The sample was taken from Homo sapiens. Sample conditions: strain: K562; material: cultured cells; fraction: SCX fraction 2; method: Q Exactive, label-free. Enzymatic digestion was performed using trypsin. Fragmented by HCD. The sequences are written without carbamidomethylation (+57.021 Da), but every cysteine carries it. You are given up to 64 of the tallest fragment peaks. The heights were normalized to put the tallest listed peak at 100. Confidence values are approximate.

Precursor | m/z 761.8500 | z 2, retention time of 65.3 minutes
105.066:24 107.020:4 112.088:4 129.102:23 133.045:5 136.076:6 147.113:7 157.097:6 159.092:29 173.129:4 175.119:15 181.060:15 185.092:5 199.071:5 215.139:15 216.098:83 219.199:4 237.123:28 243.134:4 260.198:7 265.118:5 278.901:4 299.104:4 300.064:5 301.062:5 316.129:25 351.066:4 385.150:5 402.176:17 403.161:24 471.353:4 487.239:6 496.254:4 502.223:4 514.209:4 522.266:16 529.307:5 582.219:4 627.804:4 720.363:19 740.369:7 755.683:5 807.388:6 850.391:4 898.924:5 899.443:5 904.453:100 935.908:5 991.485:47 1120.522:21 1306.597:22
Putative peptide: SQWESPSPTPSYR with an M+1 precursor
Conf.: probable, 90%
Modified residues: none
Formula: C67H96N18O23
Bond coverage: 8 of 12
Species: Homo sapiens
Observed mass: 1521.685 Da (M+1 peak)
Ions assigned:
112.088 → immonium R-NH3
136.076 → immonium Y
157.097 → int(SP-CO)
159.092 → immonium W
175.119 → y1
185.092 → int(SP)
199.071 → b2-NH3
216.098 → b2
316.129 → int(WE)
385.150 → b3-NH3
402.176 → b3
403.161 → int(WES)
487.239 → y9-H2O 2+
522.266 → y4
720.363 → y6
807.388 → y7
904.453 → y8
991.485 → y9
1120.522 → y10
1306.597 → y11